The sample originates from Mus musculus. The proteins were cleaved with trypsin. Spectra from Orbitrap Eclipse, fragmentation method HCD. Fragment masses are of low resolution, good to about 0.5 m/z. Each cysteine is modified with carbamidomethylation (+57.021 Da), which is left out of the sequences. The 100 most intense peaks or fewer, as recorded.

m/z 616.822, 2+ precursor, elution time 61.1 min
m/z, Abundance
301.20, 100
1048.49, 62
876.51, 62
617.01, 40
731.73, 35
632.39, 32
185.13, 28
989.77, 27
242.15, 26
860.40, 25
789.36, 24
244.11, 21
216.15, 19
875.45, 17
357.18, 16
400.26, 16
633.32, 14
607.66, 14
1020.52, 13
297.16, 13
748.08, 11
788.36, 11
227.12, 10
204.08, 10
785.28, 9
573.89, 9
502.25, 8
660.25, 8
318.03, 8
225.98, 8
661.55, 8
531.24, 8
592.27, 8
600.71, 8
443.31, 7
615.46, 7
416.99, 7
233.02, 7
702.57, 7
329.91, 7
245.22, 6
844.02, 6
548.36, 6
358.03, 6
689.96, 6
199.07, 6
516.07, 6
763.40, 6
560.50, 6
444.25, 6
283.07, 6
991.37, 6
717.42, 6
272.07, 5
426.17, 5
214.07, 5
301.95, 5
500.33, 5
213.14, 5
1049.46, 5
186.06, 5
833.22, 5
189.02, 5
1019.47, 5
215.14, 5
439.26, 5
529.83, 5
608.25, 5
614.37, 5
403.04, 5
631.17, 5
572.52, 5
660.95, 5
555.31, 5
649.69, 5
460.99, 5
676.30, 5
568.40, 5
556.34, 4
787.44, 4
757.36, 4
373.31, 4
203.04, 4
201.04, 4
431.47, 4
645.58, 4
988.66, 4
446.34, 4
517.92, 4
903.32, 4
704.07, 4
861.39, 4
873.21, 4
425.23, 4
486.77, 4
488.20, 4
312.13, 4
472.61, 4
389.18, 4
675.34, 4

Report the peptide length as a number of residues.
The peptide has 12 residues.

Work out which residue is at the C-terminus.
K = lysine.

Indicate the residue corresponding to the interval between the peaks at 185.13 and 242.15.
The gap comes to 57.02. The residue that fits is glycine (G), residue mass 57.02.

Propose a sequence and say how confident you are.
ALGMEVTMVPGK
How sure: 99%

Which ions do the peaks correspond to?
204.08 y2
301.20 y3
400.26 y4
531.24 y5
632.39 y6
860.40 y8
1048.49 y10
185.13 b2
242.15 b3
502.25 b5
614.37 y6-H2O
357.18 y7-H2O^2
214.07 a3
607.66 prec-H2O^2
633.32 y6 13C
861.39 y8 13C
1049.46 y10 13C